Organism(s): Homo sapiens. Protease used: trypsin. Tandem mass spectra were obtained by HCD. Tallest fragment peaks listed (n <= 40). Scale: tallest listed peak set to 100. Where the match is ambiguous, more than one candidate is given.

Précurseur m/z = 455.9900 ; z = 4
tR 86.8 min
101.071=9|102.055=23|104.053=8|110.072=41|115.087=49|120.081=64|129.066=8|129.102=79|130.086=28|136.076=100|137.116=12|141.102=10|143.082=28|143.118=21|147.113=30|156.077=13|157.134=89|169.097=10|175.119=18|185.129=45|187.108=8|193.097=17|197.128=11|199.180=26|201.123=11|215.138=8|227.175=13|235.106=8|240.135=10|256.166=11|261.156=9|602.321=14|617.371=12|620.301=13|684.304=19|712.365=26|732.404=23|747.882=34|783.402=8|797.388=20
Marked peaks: 147.11 -> y1; 617.37 -> y5; 732.40 -> y6; 602.32 -> y10++; 712.37 -> y12++; 747.88 -> y13++; 783.40 -> y14++; 185.13 -> b2; 256.17 -> b3; 129.10 -> y1-H2O; 130.09 -> y1-NH3; 157.13 -> a2; 101.07 -> internal-AG-CO; 115.09 -> internal-AA-CO; 129.07 -> internal-AG; 143.08 -> internal-AA; 102.06 -> imm. E; 136.08 -> imm. Y
Best match: ALAAAGYDVEKN[Deamidated]NSRIK - probable, 85%
Chemical formula: C78H129N23O27
Error: -6.5 ppm
Intensity explained: 63%
Cleavages seen: 8 of 16
Order not fixed by the main ion series: A1-L2, G6-Y7, D8-K11, N13-I16